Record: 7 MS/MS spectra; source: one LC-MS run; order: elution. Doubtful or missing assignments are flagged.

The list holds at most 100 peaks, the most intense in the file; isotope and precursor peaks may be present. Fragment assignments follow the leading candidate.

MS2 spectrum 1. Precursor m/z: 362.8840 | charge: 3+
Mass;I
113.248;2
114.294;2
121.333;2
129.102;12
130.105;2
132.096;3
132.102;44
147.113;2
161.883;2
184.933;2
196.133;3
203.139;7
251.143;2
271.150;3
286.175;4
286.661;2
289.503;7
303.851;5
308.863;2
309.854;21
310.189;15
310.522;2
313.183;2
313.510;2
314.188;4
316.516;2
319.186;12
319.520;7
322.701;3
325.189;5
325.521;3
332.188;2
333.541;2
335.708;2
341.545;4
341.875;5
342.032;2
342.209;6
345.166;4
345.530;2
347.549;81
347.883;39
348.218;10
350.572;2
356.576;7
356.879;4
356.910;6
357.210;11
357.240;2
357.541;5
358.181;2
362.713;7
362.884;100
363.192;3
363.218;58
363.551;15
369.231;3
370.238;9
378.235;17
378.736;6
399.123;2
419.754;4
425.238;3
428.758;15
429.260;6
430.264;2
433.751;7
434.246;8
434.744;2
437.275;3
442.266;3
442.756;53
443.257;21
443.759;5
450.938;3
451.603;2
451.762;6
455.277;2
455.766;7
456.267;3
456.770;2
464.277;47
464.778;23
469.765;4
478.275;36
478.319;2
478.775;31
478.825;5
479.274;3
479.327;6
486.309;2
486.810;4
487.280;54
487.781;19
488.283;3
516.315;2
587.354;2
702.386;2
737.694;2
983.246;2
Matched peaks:
132.102	y1+
203.139	y2+
271.150	b2+
314.188	b5++
356.879	prec-H2O+++
357.210	prec-NH3+++
357.541	prec-NH3+++ 13C
358.181	b3+
362.884	prec+++
363.218	prec+++ 13C
363.551	prec+++ 13C2
369.231	b6-H2O++
378.235	b6++
378.736	b6++ 13C
433.751	b7-H2O++
434.246	b7-NH3++
434.744	b7-NH3++ 13C
442.266	y4-H2O+
442.756	b7++
443.257	b7++ 13C
443.759	b7++ 13C2
469.765	b8-NH3++
478.275	b8++
478.775	b8++ 13C
479.274	b8++ 13C2
Top hit: NRSLRKEAL
Posterior probability: 95%
PTMs: none
Precursor error: -0.3 ppm
Bonds covered: 6 of 8
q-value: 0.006
Protein's organism: Homo sapiens
Neutral mass: 1085.630 Da

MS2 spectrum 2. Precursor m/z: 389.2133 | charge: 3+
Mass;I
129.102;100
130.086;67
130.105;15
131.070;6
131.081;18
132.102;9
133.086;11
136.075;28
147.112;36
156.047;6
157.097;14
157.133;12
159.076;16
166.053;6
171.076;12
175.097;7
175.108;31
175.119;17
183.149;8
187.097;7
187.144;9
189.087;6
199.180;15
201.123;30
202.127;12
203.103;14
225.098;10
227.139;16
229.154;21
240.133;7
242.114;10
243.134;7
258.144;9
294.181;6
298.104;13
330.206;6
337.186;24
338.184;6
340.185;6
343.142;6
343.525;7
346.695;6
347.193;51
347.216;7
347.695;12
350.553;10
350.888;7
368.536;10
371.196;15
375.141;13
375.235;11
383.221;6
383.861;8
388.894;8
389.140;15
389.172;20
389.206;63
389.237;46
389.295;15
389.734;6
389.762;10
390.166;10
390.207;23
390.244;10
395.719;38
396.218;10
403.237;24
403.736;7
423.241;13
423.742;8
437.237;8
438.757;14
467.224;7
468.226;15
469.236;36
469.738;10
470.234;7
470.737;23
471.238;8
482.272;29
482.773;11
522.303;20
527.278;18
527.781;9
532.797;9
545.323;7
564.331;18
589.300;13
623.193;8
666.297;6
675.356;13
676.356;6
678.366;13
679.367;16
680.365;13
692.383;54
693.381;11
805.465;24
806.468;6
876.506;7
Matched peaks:
129.102	y1-H2O+
130.086	y1-NH3+
130.105	y1-H2O+ 13C
147.112	y1+
175.108	a2+
203.103	b2+
294.181	y2+
338.184	y5-NH3++
346.695	y5++
403.237	y6++
403.736	y6++ 13C
438.757	y7++
482.272	y8++
482.773	y8++ 13C
532.797	y9++
675.356	y5-NH3+
676.356	y5-NH3+ 13C
692.383	y5+
693.381	y5+ 13C
805.465	y6+
806.468	y6+ 13C
876.506	y7+
Top hit: TTSAIQNRFK
Posterior probability: 90%
PTMs: none
Precursor error: -6.0 ppm
Bonds covered: 7 of 9
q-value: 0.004
Protein's organism: Homo sapiens
Neutral mass: 1164.618 Da

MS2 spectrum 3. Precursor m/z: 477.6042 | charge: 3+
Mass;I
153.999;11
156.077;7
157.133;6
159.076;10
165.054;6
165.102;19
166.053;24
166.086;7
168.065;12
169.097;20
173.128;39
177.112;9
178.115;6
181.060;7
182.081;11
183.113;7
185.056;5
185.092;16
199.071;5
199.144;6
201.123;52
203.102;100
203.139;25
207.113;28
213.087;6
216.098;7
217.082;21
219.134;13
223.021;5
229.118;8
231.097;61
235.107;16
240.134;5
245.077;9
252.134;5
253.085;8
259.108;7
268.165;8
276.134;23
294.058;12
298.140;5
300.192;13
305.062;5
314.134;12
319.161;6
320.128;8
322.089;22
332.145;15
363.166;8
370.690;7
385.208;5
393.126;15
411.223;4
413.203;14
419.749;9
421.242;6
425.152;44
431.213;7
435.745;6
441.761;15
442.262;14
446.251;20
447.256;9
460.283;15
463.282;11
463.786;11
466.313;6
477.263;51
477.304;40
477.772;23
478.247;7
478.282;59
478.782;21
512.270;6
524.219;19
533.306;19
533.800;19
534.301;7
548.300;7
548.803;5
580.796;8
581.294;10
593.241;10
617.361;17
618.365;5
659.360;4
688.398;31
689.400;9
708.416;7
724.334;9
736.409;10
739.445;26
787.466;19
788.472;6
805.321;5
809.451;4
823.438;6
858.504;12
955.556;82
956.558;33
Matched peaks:
173.128	a2+
183.113	b2-H2O+
201.123	b2+
268.165	int PAV
319.161	y3+
363.166	int SFQ
421.242	y9-NH3++
533.306	y11-H2O++
533.800	y11-NH3++
534.301	y11-NH3++ 13C
617.361	y6+
618.365	y6+ 13C
659.360	y13++
688.398	y7+
689.400	y7+ 13C
787.466	y8+
788.472	y8+ 13C
858.504	y9+
955.556	y10+
956.558	y10+ 13C
Top hit: ISFQPAVAGIKGDK
Posterior probability: 99%
PTMs: none
Precursor error: -1.5 ppm
Bonds covered: 8 of 13
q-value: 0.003
Protein's organism: Homo sapiens
Neutral mass: 1429.791 Da

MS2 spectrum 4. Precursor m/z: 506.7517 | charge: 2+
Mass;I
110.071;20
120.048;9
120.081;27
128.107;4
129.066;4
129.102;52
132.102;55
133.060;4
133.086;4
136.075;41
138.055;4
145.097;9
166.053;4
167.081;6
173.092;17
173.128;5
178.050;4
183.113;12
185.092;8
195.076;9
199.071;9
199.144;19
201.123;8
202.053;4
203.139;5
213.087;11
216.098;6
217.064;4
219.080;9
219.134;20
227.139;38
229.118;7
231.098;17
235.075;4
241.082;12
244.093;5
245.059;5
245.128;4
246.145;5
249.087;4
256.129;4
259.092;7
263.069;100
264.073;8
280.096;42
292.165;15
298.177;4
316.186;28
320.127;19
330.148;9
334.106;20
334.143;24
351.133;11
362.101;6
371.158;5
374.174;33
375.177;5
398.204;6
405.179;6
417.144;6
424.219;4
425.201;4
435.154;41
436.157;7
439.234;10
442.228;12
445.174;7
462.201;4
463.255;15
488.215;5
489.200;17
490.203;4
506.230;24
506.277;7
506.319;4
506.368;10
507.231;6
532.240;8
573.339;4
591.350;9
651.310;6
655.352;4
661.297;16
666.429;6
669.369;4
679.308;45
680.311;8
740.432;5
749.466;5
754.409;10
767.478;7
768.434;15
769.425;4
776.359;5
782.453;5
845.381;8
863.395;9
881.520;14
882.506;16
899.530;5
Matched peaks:
120.081	immonium F
132.102	y1+
136.075	immonium Y
201.123	y2-H2O+
219.134	y2+
231.098	a2+
241.082	b2-H2O+
259.092	b2+
298.177	y3-H2O+
316.186	y3+
439.234	int YKF
442.228	y7++
463.255	y4+
532.240	b4-H2O+
573.339	y5-H2O+
591.350	y5+
679.308	b5-H2O+
680.311	b5-H2O+ 13C
754.409	y6+
776.359	b6-H2O+
863.395	b7-H2O+
Top hit: EEYKFPSL
Posterior probability: 99%
PTMs: none
Precursor error: -2.4 ppm
Bonds covered: 7 of 7
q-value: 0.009
Protein's organism: Homo sapiens
Neutral mass: 1011.489 Da

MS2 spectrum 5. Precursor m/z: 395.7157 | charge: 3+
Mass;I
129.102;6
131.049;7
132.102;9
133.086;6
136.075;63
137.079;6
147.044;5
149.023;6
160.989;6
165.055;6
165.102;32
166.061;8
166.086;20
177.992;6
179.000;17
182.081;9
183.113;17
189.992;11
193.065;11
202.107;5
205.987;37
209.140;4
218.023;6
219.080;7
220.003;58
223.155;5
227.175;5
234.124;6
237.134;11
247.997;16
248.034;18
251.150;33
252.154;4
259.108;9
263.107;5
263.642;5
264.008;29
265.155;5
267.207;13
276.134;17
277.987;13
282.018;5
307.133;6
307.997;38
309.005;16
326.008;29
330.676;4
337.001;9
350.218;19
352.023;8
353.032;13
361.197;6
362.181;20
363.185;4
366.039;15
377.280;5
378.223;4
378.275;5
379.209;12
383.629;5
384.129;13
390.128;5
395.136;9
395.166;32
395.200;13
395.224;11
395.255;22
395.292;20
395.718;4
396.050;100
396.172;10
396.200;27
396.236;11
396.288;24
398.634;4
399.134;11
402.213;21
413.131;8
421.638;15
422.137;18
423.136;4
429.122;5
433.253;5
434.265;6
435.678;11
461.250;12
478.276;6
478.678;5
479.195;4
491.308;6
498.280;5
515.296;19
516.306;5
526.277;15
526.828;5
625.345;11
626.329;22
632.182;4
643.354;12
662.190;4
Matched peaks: -
Top hit: no reliable match
Neutral mass: 1184.125 Da

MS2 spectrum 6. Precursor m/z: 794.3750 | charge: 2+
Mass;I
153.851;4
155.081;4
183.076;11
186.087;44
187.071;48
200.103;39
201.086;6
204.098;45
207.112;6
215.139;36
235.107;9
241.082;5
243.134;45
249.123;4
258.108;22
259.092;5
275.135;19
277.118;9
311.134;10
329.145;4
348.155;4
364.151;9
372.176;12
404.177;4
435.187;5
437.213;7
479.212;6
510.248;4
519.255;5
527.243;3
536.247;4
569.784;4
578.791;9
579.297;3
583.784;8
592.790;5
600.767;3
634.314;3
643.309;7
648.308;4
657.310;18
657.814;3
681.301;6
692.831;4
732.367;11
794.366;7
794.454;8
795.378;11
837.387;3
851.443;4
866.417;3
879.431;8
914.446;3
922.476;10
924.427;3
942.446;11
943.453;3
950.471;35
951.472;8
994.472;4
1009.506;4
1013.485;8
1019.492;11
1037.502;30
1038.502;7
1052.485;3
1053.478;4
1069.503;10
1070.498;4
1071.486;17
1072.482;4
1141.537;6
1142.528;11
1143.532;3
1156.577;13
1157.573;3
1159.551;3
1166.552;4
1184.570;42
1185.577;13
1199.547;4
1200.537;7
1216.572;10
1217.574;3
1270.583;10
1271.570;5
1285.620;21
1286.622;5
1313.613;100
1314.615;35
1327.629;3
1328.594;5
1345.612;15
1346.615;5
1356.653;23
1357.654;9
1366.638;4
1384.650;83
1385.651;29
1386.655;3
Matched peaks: -
Top hit: unidentified
Neutral mass: 1586.735 Da

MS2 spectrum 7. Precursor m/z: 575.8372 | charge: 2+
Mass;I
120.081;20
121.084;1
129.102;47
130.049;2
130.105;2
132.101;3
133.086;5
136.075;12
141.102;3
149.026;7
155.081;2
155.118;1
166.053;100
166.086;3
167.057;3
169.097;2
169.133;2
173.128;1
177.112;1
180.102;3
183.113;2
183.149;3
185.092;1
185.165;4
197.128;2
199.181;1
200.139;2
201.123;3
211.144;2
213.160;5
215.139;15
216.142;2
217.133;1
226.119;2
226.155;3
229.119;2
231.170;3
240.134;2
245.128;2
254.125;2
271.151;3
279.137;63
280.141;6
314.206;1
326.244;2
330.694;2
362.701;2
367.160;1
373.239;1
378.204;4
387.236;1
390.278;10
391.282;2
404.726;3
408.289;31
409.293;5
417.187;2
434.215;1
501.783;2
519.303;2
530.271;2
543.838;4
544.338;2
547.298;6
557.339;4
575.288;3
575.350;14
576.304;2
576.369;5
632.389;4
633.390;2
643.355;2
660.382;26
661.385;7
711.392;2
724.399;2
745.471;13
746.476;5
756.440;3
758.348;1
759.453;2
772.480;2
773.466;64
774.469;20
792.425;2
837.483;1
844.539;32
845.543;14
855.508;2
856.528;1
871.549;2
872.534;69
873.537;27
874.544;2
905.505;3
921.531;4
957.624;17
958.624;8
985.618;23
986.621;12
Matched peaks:
136.075	immonium Y
166.053	y1+
167.057	y1+ 13C
185.165	int LV-CO
213.160	int LV
215.139	y2-CH4SO+
216.142	y2-CH4SO+ 13C
254.125	b2-NH3+
271.151	b2+
279.137	y2+
280.141	y2+ 13C
314.206	y3-CH4SO+
326.244	int LLV
330.694	b5++
378.204	y3+
387.236	b6++
417.187	b3-NH3+
434.215	b3+
519.303	a4+
530.271	b4-NH3+
543.838	prec-CH4SO++
544.338	prec-CH4SO++ 13C
547.298	b4+
632.389	a5+
633.390	a5+ 13C
643.355	b5-NH3+
660.382	b5+
661.385	b5+ 13C
745.471	a6+
746.476	a6+ 13C
756.440	b6-NH3+
773.466	b6+
774.469	b6+ 13C
844.539	a7+
845.543	a7+ 13C
855.508	b7-NH3+
872.534	b7+
873.537	b7+ 13C
874.544	b7+ 13C2
957.624	a8+
958.624	a8+ 13C
985.618	b8+
986.621	b8+ 13C
Top hit: NRYLLLVLM[Oxidation]
Posterior probability: 98%
PTMs: oxidation on M9
Precursor error: +1.6 ppm
Bonds covered: 7 of 8
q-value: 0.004
Protein's organism: Homo sapiens
Neutral mass: 1149.660 Da

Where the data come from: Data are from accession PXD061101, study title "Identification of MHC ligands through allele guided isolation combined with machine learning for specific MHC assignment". Sample organism: Homo sapiens. W6/32 immunoprecipitation of MHC class I from CHAPS lysates, TFA elution, split onto C18 Sep-Pak with 5/20/35/50% ACN or sequential elution, C18 desalting; nanoLC (EASY-nLC 1200, C18-AQ, 44 min) on Orbitrap Exploris 480 / Q Exactive, DDA. Sample conditions: strain: LP-1; material: cell line MHC class I immunopeptides; extract: sequential acetonitrile elution (mix). These are peptides measured without any protease digest. For these spectra the fragmentation method was HCD.